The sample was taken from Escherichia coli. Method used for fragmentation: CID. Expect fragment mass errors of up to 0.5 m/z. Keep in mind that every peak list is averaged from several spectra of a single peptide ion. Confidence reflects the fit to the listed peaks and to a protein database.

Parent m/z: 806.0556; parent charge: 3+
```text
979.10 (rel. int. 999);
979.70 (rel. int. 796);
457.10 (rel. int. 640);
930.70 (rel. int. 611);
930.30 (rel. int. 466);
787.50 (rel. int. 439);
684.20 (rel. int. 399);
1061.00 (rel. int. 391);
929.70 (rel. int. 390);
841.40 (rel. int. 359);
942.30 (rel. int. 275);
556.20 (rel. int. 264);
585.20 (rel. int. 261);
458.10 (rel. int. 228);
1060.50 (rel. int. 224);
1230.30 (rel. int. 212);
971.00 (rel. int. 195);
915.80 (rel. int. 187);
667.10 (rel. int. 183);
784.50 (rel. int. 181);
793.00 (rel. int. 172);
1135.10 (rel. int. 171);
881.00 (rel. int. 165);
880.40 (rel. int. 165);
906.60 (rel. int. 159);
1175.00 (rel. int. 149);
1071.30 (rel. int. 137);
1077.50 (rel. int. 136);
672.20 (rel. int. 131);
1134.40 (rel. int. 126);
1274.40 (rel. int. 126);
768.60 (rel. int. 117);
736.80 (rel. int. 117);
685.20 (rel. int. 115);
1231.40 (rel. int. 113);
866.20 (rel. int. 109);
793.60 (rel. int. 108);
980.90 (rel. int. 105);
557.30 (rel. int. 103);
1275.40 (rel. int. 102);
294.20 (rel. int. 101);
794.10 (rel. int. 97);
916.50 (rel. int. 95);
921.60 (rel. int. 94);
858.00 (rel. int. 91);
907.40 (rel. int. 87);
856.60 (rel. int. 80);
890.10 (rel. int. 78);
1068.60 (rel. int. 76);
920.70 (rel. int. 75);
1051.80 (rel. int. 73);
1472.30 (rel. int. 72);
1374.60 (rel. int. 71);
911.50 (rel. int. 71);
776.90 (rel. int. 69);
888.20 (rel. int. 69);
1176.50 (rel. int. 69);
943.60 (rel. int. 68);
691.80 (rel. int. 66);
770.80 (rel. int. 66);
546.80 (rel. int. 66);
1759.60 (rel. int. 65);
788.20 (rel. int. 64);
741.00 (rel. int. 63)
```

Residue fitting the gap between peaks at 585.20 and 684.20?
The peaks are 99.00 apart, matching valine (V) with residue mass 99.07.

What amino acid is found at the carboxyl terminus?
Lysine [K].

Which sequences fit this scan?
NQDGAVVGCTALCIETGEVVYFK
Est. probability: 0.99

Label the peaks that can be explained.
y3 457.10, b19++ 930.70, b7 684.20, y7 841.40, y8 942.30, y4 556.20, b6 585.20, y3 M+1 458.10, y6 784.50, y9 1071.30, y13++ 736.80, b7 M+1 685.20, y4 M+1 557.30, y2 294.20, y17++ 916.50, y16-H2O++ 858.00, y12-H2O++ 691.80, b16++ 788.20

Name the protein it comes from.
Succinate dehydrogenase flavoprotein subunit (sdhA, P0AC41), residues 172 to 194.

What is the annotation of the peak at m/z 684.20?
The ion observed at m/z 684.20 is b7. It represents the first 7 residues (NQDGAVV), charge 1+.

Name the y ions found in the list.
y2, y3, y4, y6, y7, y8, y9, y13 and y17.